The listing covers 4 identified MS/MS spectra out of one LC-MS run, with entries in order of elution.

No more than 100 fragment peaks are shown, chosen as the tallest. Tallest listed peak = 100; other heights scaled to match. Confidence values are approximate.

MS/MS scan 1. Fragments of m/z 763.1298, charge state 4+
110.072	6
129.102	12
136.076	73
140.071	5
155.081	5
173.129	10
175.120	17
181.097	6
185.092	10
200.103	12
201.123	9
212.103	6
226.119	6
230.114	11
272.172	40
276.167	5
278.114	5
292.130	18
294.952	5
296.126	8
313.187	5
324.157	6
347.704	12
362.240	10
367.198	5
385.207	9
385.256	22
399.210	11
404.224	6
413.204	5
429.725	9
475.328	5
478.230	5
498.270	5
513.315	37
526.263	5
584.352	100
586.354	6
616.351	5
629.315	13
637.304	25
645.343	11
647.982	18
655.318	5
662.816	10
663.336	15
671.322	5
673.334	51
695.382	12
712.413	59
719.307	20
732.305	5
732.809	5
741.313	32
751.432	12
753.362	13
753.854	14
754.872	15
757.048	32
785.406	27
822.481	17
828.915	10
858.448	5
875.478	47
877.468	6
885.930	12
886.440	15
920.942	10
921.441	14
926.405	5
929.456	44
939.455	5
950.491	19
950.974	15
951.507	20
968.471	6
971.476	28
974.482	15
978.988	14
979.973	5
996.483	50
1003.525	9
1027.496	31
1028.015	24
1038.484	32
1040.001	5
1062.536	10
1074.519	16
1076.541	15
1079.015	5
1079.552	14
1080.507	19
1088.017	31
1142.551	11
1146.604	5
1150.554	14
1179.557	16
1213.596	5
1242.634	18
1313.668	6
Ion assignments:
y5	584.352
Imm-Y	136.076
y6	712.413
b6	673.334
b9	996.483
y7	875.478
y2	272.172
y4	513.315
b19++	1038.484
b20++	1088.017
y3	385.256
internal YQ	292.130
y1	175.120
y17++	978.988
b11	1150.554
internal QA	200.103
y6-NH3	695.382
a2	173.129
y7-NH3++	429.725
b2	201.123
internal PPE	324.157
Imm-H	110.072
b5	526.263
y7-NH3	858.448
b6-H2O	655.318
b20-H2O++	1079.015
internal PG	155.081
internal PPEPG	478.230
a5	498.270
internal AQL	313.187
Interpretation: VTSTHFPPEPGPPEKTEDEVYQAQLPR
Estimated probability: 99%
Modifications: none; Formula: C136H205N35O45; Calculated mass: 3048.4829 Da; Residues the ladder does not order: V1-T2, S3-H5, P7-E9, P12-E19

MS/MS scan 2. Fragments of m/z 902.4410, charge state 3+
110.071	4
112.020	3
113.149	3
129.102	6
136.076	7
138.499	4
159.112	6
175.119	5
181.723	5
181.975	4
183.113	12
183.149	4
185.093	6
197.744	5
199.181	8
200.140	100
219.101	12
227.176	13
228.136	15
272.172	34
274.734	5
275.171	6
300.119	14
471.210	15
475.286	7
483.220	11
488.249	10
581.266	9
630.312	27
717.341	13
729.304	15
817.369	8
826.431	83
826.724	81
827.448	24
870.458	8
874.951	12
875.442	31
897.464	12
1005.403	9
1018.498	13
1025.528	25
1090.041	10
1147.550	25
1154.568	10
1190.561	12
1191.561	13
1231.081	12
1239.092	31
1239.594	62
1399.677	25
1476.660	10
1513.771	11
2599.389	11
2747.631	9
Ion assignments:
a2	200.140
y7	826.431
y23++ isotope	1239.594
y2	272.172
y23++	1239.092
y12	1399.677
y9	1025.528
b2	228.136
internal PSD	300.119
y15++	874.951
y8	897.464
y22++	1190.561
y4	488.249
y10	1154.568
internal PS	185.093
y1	175.119
Imm-H	110.071
Interpretation: NLPSDGSAVDVHINMEQAPIQSEPR at M+1
Estimated probability: 90%
Modifications: none; Formula: C113H182N34O41S; Calculated mass: 2703.2922 Da; Residues the ladder does not order: N1-L2, S4-D10, V11-I13, N14-M15, P19-Q21, S22-E23

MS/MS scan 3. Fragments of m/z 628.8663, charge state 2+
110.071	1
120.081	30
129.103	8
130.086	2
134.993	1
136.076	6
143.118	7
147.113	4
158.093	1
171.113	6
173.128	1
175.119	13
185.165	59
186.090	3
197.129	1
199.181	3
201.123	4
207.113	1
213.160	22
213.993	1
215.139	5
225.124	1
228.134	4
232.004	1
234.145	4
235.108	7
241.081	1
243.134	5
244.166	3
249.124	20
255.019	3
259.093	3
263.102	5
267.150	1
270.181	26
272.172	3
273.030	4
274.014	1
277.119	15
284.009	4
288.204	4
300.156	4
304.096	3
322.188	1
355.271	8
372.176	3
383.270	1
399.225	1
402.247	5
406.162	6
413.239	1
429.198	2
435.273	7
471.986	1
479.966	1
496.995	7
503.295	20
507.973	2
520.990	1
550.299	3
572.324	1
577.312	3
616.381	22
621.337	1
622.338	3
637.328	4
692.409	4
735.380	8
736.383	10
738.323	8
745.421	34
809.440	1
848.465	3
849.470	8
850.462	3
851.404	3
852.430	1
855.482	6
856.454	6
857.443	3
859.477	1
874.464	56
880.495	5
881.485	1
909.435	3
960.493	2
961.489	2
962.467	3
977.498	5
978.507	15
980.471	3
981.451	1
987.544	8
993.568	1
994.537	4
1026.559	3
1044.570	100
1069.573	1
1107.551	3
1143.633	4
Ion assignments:
y9	1044.570
a2	185.165
y7	874.464
y6	745.421
b3	270.181
b2	213.160
y5	616.381
y4	503.295
y1	175.119
a4	355.271
y8	987.544
internal GL-CO	143.118
internal GL	171.113
b8	855.482
y7-H2O	856.454
internal LE	243.134
y3	402.247
internal LT	215.139
y2	288.204
internal GLE	300.156
y10	1143.633
internal NI	228.134
y9-H2O	1026.559
internal LEE	372.176
y7-NH3	857.443
internal EE	259.093
internal GLEE	429.198
y1-NH3	158.093
y10++	572.324
internal VGLE	399.225
b4	383.270
internal EE-H2O	241.081
internal LE-H2O	225.124
internal LT-H2O	197.129
Interpretation: LVGLEELTNIR
Estimated probability: 99%
Modifications: none; Formula: C55H97N15O18; Calculated mass: 1255.7136 Da; Residues the ladder does not order: none

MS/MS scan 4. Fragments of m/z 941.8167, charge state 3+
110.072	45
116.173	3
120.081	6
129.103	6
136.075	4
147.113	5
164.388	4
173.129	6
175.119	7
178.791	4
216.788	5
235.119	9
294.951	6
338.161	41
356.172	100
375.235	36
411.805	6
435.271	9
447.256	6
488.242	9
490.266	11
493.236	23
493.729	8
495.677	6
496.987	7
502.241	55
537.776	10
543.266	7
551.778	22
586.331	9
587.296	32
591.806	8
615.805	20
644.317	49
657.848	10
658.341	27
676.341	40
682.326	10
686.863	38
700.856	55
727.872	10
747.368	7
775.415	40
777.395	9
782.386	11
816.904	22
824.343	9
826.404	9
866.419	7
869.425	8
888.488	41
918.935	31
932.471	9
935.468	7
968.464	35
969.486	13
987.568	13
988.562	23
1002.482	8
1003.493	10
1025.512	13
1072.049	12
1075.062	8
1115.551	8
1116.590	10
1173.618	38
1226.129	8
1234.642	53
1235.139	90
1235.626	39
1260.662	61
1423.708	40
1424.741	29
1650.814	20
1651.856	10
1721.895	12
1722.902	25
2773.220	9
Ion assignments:
b3	356.172
y23++ isotope	1235.139
y11	1260.662
b9++	502.241
b14++	700.856
y23++	1234.642
b13++	644.317
Imm-H	110.072
y7	888.488
b3-H2O	338.161
y12	1423.708
y5	676.341
y6	775.415
y10	1173.618
y3	375.235
b19++	968.464
b11++	587.296
b18++	918.935
y5-H2O	658.341
y16 isotope	1722.902
b9-H2O++	493.236
b10++	551.778
b16-H2O++	816.904
b16	1650.814
b12++	615.805
y8	987.568
y16	1721.895
y4	490.266
b15++	782.386
b6	682.326
y9	1116.590
b9	1003.493
internal HP	235.119
b9-NH3++	493.729
y23-NH3++	1226.129
b8	866.419
y1	175.119
b10-NH3++	543.266
Imm-F	120.081
Imm-Y	136.075
Interpretation: AFHPTQPSHVAGGLYSGEVLVWDLSR
Estimated probability: 99%
Modifications: none; Formula: C129H191N35O37; Calculated mass: 2822.4140 Da; Residues the ladder does not order: A1-H3, P4-Q6, P7-S8, L24-S25

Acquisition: Derived from Homo sapiens. Precursors were fragmented using HCD.